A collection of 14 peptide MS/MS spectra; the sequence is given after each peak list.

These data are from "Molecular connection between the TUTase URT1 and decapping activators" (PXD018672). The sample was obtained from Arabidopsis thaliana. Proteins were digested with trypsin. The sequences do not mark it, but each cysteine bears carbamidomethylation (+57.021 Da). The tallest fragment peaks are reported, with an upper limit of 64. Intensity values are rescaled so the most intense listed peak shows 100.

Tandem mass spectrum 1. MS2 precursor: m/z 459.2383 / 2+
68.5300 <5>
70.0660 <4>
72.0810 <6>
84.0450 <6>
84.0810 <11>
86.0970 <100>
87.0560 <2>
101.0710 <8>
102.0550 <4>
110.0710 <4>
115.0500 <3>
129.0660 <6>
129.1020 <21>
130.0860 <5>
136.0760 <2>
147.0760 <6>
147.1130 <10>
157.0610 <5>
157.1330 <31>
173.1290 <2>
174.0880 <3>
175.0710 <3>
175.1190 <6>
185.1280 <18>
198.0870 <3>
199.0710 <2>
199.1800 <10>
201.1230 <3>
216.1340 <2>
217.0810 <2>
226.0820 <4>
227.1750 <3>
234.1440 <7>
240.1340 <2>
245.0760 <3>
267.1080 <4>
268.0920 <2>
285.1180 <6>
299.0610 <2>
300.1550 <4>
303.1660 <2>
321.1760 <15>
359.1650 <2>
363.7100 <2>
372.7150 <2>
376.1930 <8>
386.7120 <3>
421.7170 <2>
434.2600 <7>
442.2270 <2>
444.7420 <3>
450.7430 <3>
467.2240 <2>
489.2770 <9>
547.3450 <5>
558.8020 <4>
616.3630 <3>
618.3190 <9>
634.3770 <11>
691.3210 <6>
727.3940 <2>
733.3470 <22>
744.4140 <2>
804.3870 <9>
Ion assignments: imm E-H2O at 84.0450 | imm L/I at 86.0970 | imm N at 87.0560 | imm E at 102.0550 | a2 at 157.1330 | y1 at 175.1190 | b2 at 185.1280 | internal DE-CO at 217.0810 | internal DE at 245.0760 | b3 at 300.1550 | y3-NH3 at 359.1650 | y3 at 376.1930 | y4 at 489.2770 | y5 at 618.3190 | y6 at 733.3470 | y7 at 804.3870
Likeliest peptide: LADEINSR
Estimated confidence: 99%
Bond coverage: 6 of 7 | Observed mass: 916.462 Da | Order taken from the database: N6-S7

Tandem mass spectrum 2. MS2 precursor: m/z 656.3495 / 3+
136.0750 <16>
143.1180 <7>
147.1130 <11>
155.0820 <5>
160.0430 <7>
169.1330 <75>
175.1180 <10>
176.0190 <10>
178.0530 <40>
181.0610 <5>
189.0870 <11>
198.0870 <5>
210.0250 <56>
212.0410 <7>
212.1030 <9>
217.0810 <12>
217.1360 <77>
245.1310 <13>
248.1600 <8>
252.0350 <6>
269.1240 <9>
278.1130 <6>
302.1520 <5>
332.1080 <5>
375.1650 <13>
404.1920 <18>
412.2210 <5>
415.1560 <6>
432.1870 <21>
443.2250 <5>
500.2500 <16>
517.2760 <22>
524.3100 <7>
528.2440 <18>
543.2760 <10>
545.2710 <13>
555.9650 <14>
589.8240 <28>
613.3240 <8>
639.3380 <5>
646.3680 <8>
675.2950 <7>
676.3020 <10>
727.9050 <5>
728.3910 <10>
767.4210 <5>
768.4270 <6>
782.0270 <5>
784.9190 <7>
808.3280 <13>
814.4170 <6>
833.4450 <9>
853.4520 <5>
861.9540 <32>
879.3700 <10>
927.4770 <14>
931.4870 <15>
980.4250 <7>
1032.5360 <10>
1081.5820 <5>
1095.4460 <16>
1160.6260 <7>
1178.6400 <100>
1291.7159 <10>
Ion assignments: imm Y at 136.0750 | y1 at 147.1130 | internal GP at 155.0820 | internal PN at 212.1030 | a2 at 217.1360 | b2 at 245.1310 | y2 at 248.1600 | internal GPN at 269.1240 | internal NY at 278.1130 | b3 at 302.1520 | internal PNY at 375.1650 | internal PGEK at 412.2210 | internal GPNY at 432.1870 | y4 at 524.3100 | y14+++ at 555.9650 | y10++ at 589.8240 | y5 at 639.3380 | y11++ at 646.3680 | b6 at 676.3020 | y12++ at 727.9050 | y6 at 767.4210 | y13++ at 784.9190 | y14++ at 833.4450 | y15-NH3++ at 853.4520 | y15++ at 861.9540 | y16++ at 927.4770 | y9 at 1081.5820 | y10-H2O at 1160.6260 | y10 at 1178.6400 | y11 at 1291.7159
Likeliest peptide: IMGPNYIPGEKKDLYTK
Estimated confidence: 99%
Bond coverage: 13 of 16 | Observed mass: 1966.027 Da | Order taken from the database: G9-K11, L14-Y15

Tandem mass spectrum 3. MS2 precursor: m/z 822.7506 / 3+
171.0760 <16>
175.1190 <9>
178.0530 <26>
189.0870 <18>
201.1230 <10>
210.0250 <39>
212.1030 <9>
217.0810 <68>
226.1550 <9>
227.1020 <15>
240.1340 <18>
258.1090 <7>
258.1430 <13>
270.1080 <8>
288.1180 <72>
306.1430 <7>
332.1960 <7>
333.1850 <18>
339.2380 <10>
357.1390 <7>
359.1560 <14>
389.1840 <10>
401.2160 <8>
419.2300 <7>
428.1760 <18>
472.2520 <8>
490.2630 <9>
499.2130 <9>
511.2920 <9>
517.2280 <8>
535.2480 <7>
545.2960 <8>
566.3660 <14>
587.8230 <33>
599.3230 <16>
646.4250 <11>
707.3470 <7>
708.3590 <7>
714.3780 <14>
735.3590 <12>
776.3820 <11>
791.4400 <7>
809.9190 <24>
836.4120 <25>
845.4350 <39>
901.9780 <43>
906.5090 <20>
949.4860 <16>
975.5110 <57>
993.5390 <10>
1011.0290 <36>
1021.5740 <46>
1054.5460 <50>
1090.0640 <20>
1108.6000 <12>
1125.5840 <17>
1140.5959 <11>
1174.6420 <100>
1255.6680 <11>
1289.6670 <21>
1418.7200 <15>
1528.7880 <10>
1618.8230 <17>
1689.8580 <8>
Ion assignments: y1 at 175.1190 | a2 at 189.0870 | internal SL at 201.1230 | b2 at 217.0810 | internal PK at 226.1550 | internal DAA at 258.1090 | b3-H2O at 270.1080 | b3 at 288.1180 | internal SAF at 306.1430 | internal AFL at 332.1960 | y3 at 333.1850 | internal PKL at 339.2380 | b4 at 359.1560 | internal SAFL at 419.2300 | b5-H2O at 428.1760 | b6-H2O at 499.2130 | b6 at 517.2280 | y5 at 535.2480 | y11++ at 587.8230 | y7 at 735.3590 | y15++ at 809.9190 | y8 at 836.4120 | y16++ at 845.4350 | y17++ at 901.9780 | y9 at 949.4860 | y18++ at 975.5110 | y19++ at 1011.0290 | y20++ at 1054.5460 | y21++ at 1090.0640 | y22++ at 1125.5840 | y11 at 1174.6420 | y12 at 1289.6670 | y13 at 1418.7200 | y15 at 1618.8230 | y16 at 1689.8580
Likeliest peptide: TDAASAFLASLEDPKLTSLSDASR
Estimated confidence: 99%
Bond coverage: 17 of 23 | Observed mass: 2465.230 Da | Order taken from the database: T1-D2, S10-L11, P14-K15, S18-L19, S20-D21, A22-S23

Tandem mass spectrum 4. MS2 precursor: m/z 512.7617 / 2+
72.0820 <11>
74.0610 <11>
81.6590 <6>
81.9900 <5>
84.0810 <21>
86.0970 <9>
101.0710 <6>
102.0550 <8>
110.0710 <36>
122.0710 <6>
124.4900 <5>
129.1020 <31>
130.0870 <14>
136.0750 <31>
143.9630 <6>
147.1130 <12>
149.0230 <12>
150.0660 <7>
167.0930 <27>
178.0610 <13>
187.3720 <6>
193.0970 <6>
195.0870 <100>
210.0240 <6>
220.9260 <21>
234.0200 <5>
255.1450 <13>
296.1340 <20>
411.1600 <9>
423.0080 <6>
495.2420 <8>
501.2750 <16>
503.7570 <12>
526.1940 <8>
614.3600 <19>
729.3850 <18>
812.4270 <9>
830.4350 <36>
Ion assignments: imm T at 74.0610 | imm L/I at 86.0970 | imm H at 110.0710 | a2 at 167.0930 | b2 at 195.0870 | y2-NH3 at 255.1450 | b3 at 296.1340 | b4 at 411.1600 | y5 at 501.2750 | parent-H2O++ at 503.7570 | y6 at 614.3600 | y7 at 729.3850 | y8-H2O at 812.4270 | y8 at 830.4350
Likeliest peptide: GHTDISAAPR
Estimated confidence: 90%
Bond coverage: 4 of 9 | Observed mass: 1023.509 Da | Order taken from the database: G1-H2, S6-R10

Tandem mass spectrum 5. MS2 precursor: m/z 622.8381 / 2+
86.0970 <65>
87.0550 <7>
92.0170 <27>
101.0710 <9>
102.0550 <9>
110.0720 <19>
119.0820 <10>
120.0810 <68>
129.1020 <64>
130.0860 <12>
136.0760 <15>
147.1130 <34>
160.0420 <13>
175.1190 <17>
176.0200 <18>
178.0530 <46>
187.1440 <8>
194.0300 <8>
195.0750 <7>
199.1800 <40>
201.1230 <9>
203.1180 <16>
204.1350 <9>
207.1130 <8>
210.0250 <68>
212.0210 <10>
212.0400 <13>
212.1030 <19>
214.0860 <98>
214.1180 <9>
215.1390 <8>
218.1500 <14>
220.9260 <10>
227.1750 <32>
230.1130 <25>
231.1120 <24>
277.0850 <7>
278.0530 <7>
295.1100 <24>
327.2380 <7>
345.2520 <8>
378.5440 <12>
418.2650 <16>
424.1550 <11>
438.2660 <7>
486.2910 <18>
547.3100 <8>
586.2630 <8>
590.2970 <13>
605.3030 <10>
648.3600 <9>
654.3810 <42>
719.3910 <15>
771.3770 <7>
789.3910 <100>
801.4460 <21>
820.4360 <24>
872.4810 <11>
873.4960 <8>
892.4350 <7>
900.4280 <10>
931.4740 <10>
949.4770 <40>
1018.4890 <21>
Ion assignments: imm L/I at 86.0970 | imm Q at 101.0710 | y1-H2O at 129.1020 | y1-NH3 at 130.0860 | y1 at 147.1130 | a2 at 199.1800 | y2 at 204.1350 | b2 at 227.1750 | b4-H2O at 438.2660 | internal PSCIQ at 586.2630 | y5 at 605.3030 | y7-H2O at 771.3770 | y7 at 789.3910 | y8-NH3 at 900.4280 | y9 at 1018.4890
Likeliest peptide: LLTQPSCIQGK
Estimated confidence: 99%
Bond coverage: 5 of 10 | Observed mass: 1243.662 Da | Order taken from the database: T3-Q4, P5-S6, C7-Q9

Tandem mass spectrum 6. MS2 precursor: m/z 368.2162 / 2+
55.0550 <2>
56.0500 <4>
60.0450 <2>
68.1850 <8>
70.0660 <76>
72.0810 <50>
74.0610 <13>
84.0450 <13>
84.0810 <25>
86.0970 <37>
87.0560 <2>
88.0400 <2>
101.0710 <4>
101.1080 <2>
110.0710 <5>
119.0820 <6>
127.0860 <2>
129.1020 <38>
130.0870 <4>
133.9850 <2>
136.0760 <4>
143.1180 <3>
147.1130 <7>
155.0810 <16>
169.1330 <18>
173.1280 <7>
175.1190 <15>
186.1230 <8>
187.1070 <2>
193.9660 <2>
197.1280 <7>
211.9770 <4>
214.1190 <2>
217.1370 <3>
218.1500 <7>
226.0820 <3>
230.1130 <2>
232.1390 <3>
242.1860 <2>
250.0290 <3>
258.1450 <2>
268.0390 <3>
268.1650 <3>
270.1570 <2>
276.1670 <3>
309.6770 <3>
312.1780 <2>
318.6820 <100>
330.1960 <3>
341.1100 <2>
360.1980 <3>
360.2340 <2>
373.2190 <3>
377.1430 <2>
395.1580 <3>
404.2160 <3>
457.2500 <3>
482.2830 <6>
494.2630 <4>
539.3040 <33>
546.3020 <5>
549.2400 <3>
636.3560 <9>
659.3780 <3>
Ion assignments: imm P at 70.0660 | imm V at 72.0810 | imm L/I at 86.0970 | imm H at 110.0710 | internal PG-CO at 127.0860 | internal PG at 155.0810 | a2 at 169.1330 | y1 at 175.1190 | b2 at 197.1280 | internal PGI at 268.1650 | y5++ at 270.1570 | y2 at 312.1780 | y6++ at 318.6820 | y4 at 482.2830 | y5 at 539.3040 | y6 at 636.3560
Likeliest peptide: VPGIGHR
Estimated confidence: 95%
Bond coverage: 5 of 6 | Observed mass: 734.418 Da | Order taken from the database: I4-G5

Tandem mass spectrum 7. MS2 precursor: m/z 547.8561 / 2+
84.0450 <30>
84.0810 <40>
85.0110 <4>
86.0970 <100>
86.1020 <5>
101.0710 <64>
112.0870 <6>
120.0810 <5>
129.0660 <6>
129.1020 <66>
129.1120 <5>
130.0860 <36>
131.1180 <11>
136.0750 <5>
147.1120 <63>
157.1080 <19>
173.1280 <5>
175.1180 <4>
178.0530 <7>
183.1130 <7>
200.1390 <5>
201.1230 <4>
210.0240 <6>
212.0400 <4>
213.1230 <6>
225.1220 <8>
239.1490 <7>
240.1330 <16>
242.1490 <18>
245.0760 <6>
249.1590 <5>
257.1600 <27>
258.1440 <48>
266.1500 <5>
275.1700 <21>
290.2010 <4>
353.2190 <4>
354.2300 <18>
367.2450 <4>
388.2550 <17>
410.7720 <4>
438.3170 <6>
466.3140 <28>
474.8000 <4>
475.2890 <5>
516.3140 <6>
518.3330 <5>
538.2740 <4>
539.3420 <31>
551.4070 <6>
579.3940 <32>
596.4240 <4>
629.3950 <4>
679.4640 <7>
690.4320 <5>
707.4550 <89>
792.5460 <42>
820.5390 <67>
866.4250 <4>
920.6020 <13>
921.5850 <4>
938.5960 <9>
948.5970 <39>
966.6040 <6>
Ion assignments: imm Q-NH3 at 84.0450 | imm K-NH3 at 84.0810 | imm L/I at 86.0970 | imm Q at 101.0710 | imm R-NH3 at 112.0870 | y1-H2O at 129.1020 | a1 at 129.1120 | y1-NH3 at 130.0860 | y1 at 147.1120 | internal LQ at 242.1490 | y2-H2O at 257.1600 | y2-NH3 at 258.1440 | y2 at 275.1700 | b5++ at 290.2010 | b6++ at 354.2300 | b3 at 367.2450 | y3 at 388.2550 | b7++ at 410.7720 | a4 at 438.3170 | b4 at 466.3140 | b8++ at 474.8000 | y4 at 516.3140 | parent-NH3++ at 539.3420 | b5 at 579.3940 | y5 at 629.3950 | b6-NH3 at 690.4320 | b6 at 707.4550 | a7 at 792.5460 | b7 at 820.5390 | a8 at 920.6020 | y8-NH3 at 921.5850 | y8 at 938.5960 | b8 at 948.5970
Likeliest peptide: RPLVLQLQK
Estimated confidence: 99%
Bond coverage: 7 of 8 | Observed mass: 1093.698 Da | Order taken from the database: P2-L3

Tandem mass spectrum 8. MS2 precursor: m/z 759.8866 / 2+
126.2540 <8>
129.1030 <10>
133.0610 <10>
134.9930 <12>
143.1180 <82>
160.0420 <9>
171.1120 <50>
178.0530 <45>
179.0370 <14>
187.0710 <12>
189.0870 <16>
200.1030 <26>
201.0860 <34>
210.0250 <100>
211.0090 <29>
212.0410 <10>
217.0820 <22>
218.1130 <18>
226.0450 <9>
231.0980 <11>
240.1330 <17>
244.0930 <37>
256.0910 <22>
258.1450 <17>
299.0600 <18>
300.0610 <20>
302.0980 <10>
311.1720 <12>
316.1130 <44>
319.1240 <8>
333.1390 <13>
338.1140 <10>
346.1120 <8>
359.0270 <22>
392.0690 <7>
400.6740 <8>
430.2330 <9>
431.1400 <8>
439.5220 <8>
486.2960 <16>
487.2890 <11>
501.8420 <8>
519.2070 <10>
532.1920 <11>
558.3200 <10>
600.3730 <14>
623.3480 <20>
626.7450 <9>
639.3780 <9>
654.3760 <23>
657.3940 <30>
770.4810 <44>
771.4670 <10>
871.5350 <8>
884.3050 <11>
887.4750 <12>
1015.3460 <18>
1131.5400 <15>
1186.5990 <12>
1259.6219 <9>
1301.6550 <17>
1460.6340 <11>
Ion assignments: a2 at 143.1180 | b2 at 171.1120 | y2-H2O at 200.1030 | y2-NH3 at 201.0860 | y2 at 218.1130 | b3-H2O at 240.1330 | b3 at 258.1450 | internal GED at 302.0980 | b4-H2O at 311.1720 | y3-NH3 at 316.1130 | y3 at 333.1390 | b5 at 430.2330 | internal EGED at 431.1400 | y5 at 519.2070 | b6 at 558.3200 | b7-H2O at 639.3780 | b7 at 657.3940 | b8 at 770.4810 | b9 at 871.5350 | b13 at 1301.6550
Likeliest peptide: AVSATKVITEGEDQA
Estimated confidence: 98%
Bond coverage: 10 of 14 | Observed mass: 1517.759 Da | Order taken from the database: A1-V2, A4-T5, G11-E12, Q14-A15

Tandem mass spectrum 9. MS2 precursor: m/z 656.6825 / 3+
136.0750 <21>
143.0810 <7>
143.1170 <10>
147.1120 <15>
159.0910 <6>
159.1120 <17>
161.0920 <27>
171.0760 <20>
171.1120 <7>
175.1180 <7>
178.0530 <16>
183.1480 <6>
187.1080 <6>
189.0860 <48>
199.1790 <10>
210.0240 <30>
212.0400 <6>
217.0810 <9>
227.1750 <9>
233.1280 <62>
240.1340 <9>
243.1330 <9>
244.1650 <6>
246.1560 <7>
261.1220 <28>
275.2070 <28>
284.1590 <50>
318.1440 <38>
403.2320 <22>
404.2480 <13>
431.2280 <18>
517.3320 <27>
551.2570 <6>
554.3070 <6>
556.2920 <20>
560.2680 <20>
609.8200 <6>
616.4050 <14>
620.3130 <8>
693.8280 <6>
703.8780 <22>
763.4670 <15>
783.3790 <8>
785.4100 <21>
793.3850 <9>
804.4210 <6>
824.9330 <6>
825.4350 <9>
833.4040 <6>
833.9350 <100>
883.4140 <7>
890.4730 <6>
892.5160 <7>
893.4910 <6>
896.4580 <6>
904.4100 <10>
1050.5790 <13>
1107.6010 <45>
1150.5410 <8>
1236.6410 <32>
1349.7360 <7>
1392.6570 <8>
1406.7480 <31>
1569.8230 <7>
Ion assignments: imm Y at 136.0750 | internal GL-CO at 143.1170 | y1 at 147.1120 | a2 at 161.0920 | b2-H2O at 171.0760 | internal GL at 171.1120 | b2 at 189.0860 | internal PY-CO at 233.1280 | internal LE at 243.1330 | internal PY at 261.1220 | y2 at 275.2070 | b3-H2O at 284.1590 | internal PYG at 318.1440 | y3 at 404.2480 | internal IPYG at 431.2280 | y4 at 517.3320 | y10++ at 554.3070 | y15+++ at 556.2920 | internal PYGLE at 560.2680 | y11-H2O++ at 609.8200 | y5 at 616.4050 | y13++ at 703.8780 | y6 at 763.4670 | y14++ at 785.4100 | y15-H2O++ at 824.9330 | y15-H2O++ isotope at 825.4350 | y15++ at 833.9350 | y16++ at 890.4730 | y7 at 892.5160 | y9 at 1050.5790 | y10 at 1107.6010 | y11 at 1236.6410 | y12 at 1349.7360 | y13 at 1406.7480 | y14 at 1569.8230
Likeliest peptide: TSIPYGLEGGTEFVLEKK
Estimated confidence: 99%
Bond coverage: 15 of 17 | Observed mass: 1967.026 Da | Order taken from the database: T1-S2, G10-T11

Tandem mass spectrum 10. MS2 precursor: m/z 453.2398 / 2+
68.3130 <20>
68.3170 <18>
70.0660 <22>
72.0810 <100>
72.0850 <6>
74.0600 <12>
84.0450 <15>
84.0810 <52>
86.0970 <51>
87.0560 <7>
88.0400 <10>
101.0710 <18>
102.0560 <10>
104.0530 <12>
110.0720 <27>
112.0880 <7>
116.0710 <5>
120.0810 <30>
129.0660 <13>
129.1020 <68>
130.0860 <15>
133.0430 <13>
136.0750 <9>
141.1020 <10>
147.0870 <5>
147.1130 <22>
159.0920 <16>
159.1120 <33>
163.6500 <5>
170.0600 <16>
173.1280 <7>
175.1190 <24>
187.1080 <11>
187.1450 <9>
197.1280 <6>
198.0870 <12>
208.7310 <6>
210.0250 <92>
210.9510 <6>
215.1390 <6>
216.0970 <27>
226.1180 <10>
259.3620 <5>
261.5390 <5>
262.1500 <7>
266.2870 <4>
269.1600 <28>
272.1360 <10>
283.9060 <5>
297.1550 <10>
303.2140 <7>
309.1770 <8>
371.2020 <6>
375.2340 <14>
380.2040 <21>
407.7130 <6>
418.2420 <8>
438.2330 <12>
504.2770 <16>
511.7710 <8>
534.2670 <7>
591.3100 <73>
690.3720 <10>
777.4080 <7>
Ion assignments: imm V at 72.0810 | imm E-H2O at 84.0450 | imm L/I at 86.0970 | a2 at 101.0710 | imm E at 102.0560 | imm R-NH3 at 112.0880 | b2 at 129.0660 | y1 at 175.1190 | b3-H2O at 198.0870 | b3 at 216.0970 | y2 at 262.1500 | b4-H2O at 297.1550 | y3 at 375.2340 | y7-H2O++ at 380.2040 | y4 at 504.2770 | y5 at 591.3100 | y6 at 690.3720 | y7 at 777.4080
Likeliest peptide: AGSVSEISR
Estimated confidence: 99%
Bond coverage: 7 of 8 | Observed mass: 904.465 Da | Order taken from the database: A1-G2

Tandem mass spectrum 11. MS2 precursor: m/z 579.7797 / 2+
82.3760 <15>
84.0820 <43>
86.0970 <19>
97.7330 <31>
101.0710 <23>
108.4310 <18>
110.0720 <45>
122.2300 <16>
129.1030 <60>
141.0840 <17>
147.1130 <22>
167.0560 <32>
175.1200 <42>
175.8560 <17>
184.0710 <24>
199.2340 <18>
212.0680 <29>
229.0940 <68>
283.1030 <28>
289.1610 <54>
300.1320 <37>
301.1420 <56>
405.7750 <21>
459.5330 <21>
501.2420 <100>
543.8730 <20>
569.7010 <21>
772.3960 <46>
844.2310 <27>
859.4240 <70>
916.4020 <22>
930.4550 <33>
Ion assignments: imm L/I at 86.0970 | y1 at 175.1200 | b2-NH3 at 212.0680 | b2 at 229.0940 | b3-NH3 at 283.1030 | y2 at 289.1610 | b3 at 300.1320 | y4 at 501.2420 | y7 at 772.3960 | y8 at 859.4240 | y9 at 930.4550
Likeliest peptide: NNASGTLPDNR
Estimated confidence: 99%
Bond coverage: 6 of 10 | Observed mass: 1157.545 Da | Order taken from the database: G5-L7, P8-D9

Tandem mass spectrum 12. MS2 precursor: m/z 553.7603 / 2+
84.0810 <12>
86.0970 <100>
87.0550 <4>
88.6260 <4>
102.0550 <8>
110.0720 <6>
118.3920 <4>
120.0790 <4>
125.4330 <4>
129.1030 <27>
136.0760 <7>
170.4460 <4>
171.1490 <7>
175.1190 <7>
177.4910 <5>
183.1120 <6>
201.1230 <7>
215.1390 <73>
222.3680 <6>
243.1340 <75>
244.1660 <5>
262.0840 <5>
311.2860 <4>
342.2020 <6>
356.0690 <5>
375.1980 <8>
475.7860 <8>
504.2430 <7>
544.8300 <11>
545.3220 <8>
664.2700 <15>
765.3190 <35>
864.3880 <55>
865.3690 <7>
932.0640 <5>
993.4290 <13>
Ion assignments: imm K-NH3 at 84.0810 | imm L/I at 86.0970 | imm N at 87.0550 | imm E at 102.0550 | y1-H2O at 129.1030 | internal VT-H2O at 183.1120 | internal VT at 201.1230 | a2 at 215.1390 | b2 at 243.1340 | internal TC at 262.0840 | b3 at 342.2020 | y3 at 375.1980 | y4 at 504.2430 | y5 at 664.2700 | y6 at 765.3190 | y7 at 864.3880 | y8 at 993.4290
Likeliest peptide: IEVTCENNK
Estimated confidence: 99%
Bond coverage: 6 of 8 | Observed mass: 1105.506 Da | Order taken from the database: N7-K9

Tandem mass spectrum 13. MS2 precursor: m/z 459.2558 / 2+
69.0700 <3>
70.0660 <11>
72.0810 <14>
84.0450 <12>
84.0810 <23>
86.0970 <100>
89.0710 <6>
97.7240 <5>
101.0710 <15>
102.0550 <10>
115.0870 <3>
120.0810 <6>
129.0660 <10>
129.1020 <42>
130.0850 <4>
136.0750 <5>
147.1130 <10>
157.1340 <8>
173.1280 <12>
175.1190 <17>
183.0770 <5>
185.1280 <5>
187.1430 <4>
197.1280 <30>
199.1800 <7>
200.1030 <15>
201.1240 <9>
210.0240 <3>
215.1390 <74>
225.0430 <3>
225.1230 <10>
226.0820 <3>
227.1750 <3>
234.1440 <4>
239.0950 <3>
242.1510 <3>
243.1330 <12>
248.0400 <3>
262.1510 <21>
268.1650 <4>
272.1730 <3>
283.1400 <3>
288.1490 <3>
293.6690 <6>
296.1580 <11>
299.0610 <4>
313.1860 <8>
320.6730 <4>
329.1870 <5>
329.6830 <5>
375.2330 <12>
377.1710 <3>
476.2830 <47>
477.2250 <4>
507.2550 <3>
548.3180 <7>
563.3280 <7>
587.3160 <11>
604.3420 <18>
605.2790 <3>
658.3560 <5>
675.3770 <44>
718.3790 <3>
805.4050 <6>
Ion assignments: imm E-H2O at 84.0450 | imm L/I at 86.0970 | imm Q at 101.0710 | a1 at 102.0550 | internal IA-CO at 157.1340 | internal IS-CO at 173.1280 | y1 at 175.1190 | internal IA at 185.1280 | internal AQ at 200.1030 | internal IS at 201.1240 | a2 at 215.1390 | b2-H2O at 225.1230 | b2 at 243.1330 | y2 at 262.1510 | y5-H2O++ at 293.6690 | b3-H2O at 296.1580 | internal IAQ at 313.1860 | y6-H2O++ at 329.1870 | y6-NH3++ at 329.6830 | y3 at 375.2330 | y4 at 476.2830 | y5-NH3 at 587.3160 | y5 at 604.3420 | y6-NH3 at 658.3560 | y6 at 675.3770
Likeliest peptide: EIAQTISR
Estimated confidence: 99%
Bond coverage: 6 of 7 | Observed mass: 916.497 Da | Order taken from the database: E1-I2

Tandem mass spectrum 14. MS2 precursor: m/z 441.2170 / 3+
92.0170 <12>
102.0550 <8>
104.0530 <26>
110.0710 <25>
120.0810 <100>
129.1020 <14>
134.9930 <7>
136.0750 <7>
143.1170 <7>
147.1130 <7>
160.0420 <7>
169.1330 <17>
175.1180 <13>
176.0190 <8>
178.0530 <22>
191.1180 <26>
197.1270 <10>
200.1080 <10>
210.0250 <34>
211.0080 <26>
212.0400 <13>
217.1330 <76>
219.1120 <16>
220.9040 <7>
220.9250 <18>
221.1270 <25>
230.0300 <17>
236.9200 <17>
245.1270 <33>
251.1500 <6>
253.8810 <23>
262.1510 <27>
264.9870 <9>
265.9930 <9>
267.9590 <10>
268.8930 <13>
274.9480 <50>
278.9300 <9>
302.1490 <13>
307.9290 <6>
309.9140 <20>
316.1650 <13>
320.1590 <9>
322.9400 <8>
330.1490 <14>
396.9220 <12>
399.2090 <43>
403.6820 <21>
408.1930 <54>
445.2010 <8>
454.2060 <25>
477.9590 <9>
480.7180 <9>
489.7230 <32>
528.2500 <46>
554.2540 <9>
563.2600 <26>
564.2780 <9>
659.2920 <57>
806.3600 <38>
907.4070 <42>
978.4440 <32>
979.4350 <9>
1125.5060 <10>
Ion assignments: imm E at 102.0550 | imm M at 104.0530 | imm H at 110.0710 | imm F at 120.0810 | a2 at 169.1330 | y1 at 175.1180 | internal FA-CO at 191.1180 | b2 at 197.1270 | y3++ at 200.1080 | internal FA at 219.1120 | y2-NH3 at 245.1270 | y2 at 262.1510 | internal FAT-H2O at 302.1490 | internal PFA at 316.1650 | internal FAT at 320.1590 | y5++ at 330.1490 | y3 at 399.2090 | y6++ at 403.6820 | y10+++ at 408.1930 | y7-H2O++ at 445.2010 | y7++ at 454.2060 | y8-H2O++ at 480.7180 | y8++ at 489.7230 | y4 at 528.2500 | y9-H2O++ at 554.2540 | y9++ at 563.2600 | internal PFATF at 564.2780 | y5 at 659.2920 | y6 at 806.3600 | y7 at 907.4070 | y8 at 978.4440 | y9 at 1125.5060
Likeliest peptide: VPFATFMEHSR
Estimated confidence: 99%
Bond coverage: 10 of 10 | Observed mass: 1320.629 Da | Order taken from the database: none